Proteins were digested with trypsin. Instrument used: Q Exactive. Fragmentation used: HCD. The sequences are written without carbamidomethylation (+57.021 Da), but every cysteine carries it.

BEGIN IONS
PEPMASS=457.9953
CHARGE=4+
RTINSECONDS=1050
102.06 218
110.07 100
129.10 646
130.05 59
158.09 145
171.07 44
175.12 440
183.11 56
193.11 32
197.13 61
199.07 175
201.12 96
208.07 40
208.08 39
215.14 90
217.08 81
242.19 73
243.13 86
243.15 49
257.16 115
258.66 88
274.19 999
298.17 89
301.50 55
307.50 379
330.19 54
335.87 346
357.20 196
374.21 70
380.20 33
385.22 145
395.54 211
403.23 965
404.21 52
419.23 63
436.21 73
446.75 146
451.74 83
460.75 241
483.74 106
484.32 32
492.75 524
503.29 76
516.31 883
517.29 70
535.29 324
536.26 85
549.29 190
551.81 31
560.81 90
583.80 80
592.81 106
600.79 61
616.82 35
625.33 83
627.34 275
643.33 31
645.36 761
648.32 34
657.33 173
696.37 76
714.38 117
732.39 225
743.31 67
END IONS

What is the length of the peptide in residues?
Number of residues: 15.

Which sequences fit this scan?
{"LKNKHESM(ox)ISELEVR": "98%"}

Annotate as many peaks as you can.
102.06: immonium E, 110.07: immonium H, 158.09: y1-NH3, 175.12: y1, 183.11: int IS-H2O, 193.11: y3-H2O 2+, 199.07: int ES-H2O, 201.12: int IS, 215.14: int EL-CO, 217.08: int ES, 242.19: b2, 243.13: int EL, 243.15: int KN, 257.16: y2-NH3, 258.66: y4 2+, 274.19: y2, 380.20: int NKH, 385.22: y3-H2O, 395.54: b10 3+, 403.23: y3, 419.23: b7 2+, 483.74: b8-H2O 2+, 484.32: b4, 492.75: b8 2+, 516.31: y4, 549.29: b9 2+, 583.80: b10-H2O 2+, 592.81: b10 2+, 627.34: y5-H2O, 645.36: y5, 648.32: b11-H2O 2+, 657.33: b11 2+, 714.38: y6-H2O, 732.39: y6

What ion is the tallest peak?
Assignment for m/z 274.19: y2, i.e. the last 2 residues (VR), charge 1+.

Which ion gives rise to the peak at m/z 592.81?
At m/z 592.81 the ion is b10 2+, which denotes the first 10 residues (LKNKHESMIS), charge 2+.

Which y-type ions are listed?
y1, y2, y3, y4, y5 and y6.

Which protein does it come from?
Myosin-11 (MYH11, P35749), residues 1028 to 1042.